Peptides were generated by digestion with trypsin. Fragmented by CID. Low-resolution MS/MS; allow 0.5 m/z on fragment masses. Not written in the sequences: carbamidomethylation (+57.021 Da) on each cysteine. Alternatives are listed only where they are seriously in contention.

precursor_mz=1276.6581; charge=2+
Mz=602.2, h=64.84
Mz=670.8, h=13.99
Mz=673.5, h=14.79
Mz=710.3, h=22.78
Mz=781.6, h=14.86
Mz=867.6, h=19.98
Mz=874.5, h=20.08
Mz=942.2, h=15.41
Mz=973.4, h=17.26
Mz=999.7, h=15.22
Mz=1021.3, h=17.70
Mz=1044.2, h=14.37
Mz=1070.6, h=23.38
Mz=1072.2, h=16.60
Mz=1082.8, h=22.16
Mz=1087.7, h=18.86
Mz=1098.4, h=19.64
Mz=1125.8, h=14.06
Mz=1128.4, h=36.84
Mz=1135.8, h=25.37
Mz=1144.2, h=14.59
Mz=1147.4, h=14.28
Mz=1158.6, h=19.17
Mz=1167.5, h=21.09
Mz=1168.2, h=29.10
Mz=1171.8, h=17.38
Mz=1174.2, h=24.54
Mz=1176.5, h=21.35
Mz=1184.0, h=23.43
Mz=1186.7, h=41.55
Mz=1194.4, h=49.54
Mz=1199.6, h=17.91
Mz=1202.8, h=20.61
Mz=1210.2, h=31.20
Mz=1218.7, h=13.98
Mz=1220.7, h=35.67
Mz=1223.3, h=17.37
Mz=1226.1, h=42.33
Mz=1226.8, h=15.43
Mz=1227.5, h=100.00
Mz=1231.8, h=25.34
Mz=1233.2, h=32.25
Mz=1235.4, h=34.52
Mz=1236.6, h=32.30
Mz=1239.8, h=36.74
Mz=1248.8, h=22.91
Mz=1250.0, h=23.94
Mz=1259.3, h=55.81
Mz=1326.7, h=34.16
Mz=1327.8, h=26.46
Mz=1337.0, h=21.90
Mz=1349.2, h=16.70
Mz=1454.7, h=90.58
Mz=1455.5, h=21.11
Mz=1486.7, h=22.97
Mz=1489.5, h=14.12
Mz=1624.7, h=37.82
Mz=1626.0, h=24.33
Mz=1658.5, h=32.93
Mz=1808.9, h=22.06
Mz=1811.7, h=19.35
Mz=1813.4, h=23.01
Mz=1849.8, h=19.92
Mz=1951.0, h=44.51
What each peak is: 602.2 -> y6 | 673.5 -> y7 | 1158.6 -> y14 | 1326.7 -> y16 | 1454.7 -> y18 | 1624.7 -> y20 | 1082.8 -> y27(2+) | 1226.8 -> b15 | 1951.0 -> b25 | 1070.6 -> a13 | 1808.9 -> y22 or b23 | 1327.8 -> y16 M+1
Proposed peptide: FAAVPSGGGAIAVGAPAAASGGAAAPAAESK
Conf.: fairly high, 90%
Theoretical neutral mass: 2551.3031 Da | Explained intensity: 24% | Bonds covered: 7 of 30 | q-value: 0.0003